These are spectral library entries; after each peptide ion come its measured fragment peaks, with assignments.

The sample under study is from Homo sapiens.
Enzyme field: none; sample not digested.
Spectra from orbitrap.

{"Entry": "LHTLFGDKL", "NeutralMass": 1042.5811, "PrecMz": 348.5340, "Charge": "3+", "mz": [74.10, 83.70, 83.71, 83.72, 84.08, 86.10, 88.08, 97.07, 99.04, 100.11, 109.07, 113.06, 115.08, 120.08, 123.08, 129.10, 130.80, 130.81, 132.10, 136.06, 139.08, 147.11, 153.09, 157.09, 166.06, 169.09, 177.11, 187.10, 197.13, 210.14, 219.14, 226.12, 234.12, 239.11, 243.17, 244.13, 251.15, 260.20, 260.55, 262.13, 265.13, 267.16, 283.14, 290.16, 290.18, 292.68, 301.15, 308.17, 313.16, 316.18, 319.16, 324.20, 330.15, 330.21, 334.19, 351.21, 352.20, 359.20, 362.18, 375.22, 380.19, 393.26, 396.22, 403.24, 414.23, 419.28, 421.26, 429.26, 432.24, 437.29, 447.27, 454.25, 465.28, 466.23, 475.25, 523.22, 539.33, 579.31, 697.32, 697.49], "RelativeIntensity": [49, 15, 16, 22, 71, 225, 110, 17, 18, 173, 14, 14, 15, 999, 19, 410, 20, 15, 16, 19, 13, 13, 12, 12, 12, 48, 16, 12, 14, 11, 40, 68, 23, 46, 19, 41, 224, 120, 17, 19, 14, 20, 78, 39, 15, 20, 27, 47, 37, 22, 44, 18, 58, 41, 214, 39, 294, 32, 74, 43, 25, 18, 15, 18, 68, 29, 50, 21, 385, 257, 129, 23, 97, 13, 12, 11, 74, 63, 75, 19], "ann": ["", "", "", "", "immonium K-NH3", "immonium L/I", "", "", "", "", "", "", "", "immonium F", "", "", "", "", "y1", "", "", "", "", "", "", "", "", "", "", "", "", "", "", "internal HT", "y2-NH3", "internal DK", "b2", "y2", "", "", "", "", "", "y5^2", "", "", "internal GDK", "", "", "", "", "a3", "", "", "b3-H2O", "", "b3", "", "", "y3", "", "", "", "", "y4-H2O", "", "", "", "y4", "a4", "b4-H2O", "", "b4", "", "", "", "", "y5", "", ""]}
Posterior probability: 99%

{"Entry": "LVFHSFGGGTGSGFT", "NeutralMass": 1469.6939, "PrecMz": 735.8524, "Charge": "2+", "mz": [110.07, 117.06, 117.09, 119.05, 120.07, 120.08, 129.10, 130.78, 130.79, 130.80, 130.81, 131.07, 133.09, 136.08, 137.06, 155.07, 159.09, 171.11, 175.10, 177.10, 177.11, 183.15, 185.17, 203.10, 205.10, 205.11, 213.09, 213.16, 240.13, 249.12, 249.16, 259.12, 267.13, 285.13, 287.15, 306.15, 321.16, 327.20, 331.18, 349.15, 375.20, 393.18, 419.23, 450.20, 463.26, 489.21, 493.25, 497.29, 522.26, 523.21, 580.29, 584.32, 584.78, 620.77, 644.32, 667.82, 696.56, 706.09, 713.38, 713.76, 717.84, 718.35, 723.08, 731.39, 771.11, 778.83, 788.41, 796.78, 801.47, 812.62, 813.37, 843.21, 843.37, 844.89, 845.43, 850.48, 858.60, 861.56, 865.48, 872.23, 872.77, 876.36, 885.91, 900.50, 901.47, 902.45, 911.36, 929.47, 972.08, 985.49, 1003.50, 1060.52, 1082.93, 1111.54, 1129.54, 1139.60, 1147.55, 1186.57, 1188.56, 1204.58], "RelativeIntensity": [148, 29, 40, 37, 76, 999, 627, 30, 42, 76, 62, 54, 519, 338, 40, 32, 103, 28, 35, 88, 155, 38, 88, 63, 59, 64, 31, 65, 27, 80, 31, 96, 111, 25, 28, 94, 30, 29, 53, 29, 25, 27, 35, 39, 32, 30, 28, 58, 25, 26, 31, 54, 51, 28, 37, 26, 28, 29, 42, 27, 27, 56, 26, 39, 38, 44, 88, 40, 43, 38, 52, 30, 32, 29, 44, 29, 34, 43, 39, 31, 30, 40, 34, 27, 32, 87, 36, 81, 32, 63, 116, 107, 35, 75, 206, 50, 61, 326, 41, 477], "ann": ["immonium H", "", "", "", "y1", "immonium F", "", "", "", "", "", "", "", "", "", "", "", "", "", "internal FG-CO", "", "", "a2", "", "internal FG", "", "", "b2", "", "y2-H2O", "", "", "y2", "internal FH", "", "y3-H2O", "", "", "", "internal SFGG", "", "y4-H2O", "", "y5-H2O", "", "", "b10-H2O^2", "b4", "", "", "", "b5", "", "y13-H2O^2", "", "", "", "", "b6-H2O", "", "", "", "", "b6", "", "", "b7", "", "", "", "", "", "", "", "b8", "", "", "", "", "", "", "", "", "", "", "b9", "", "", "", "b10-H2O", "b10", "b11", "", "", "b12-H2O", "", "b12", "b13-H2O", "", "b13"]}
Posterior probability: 99%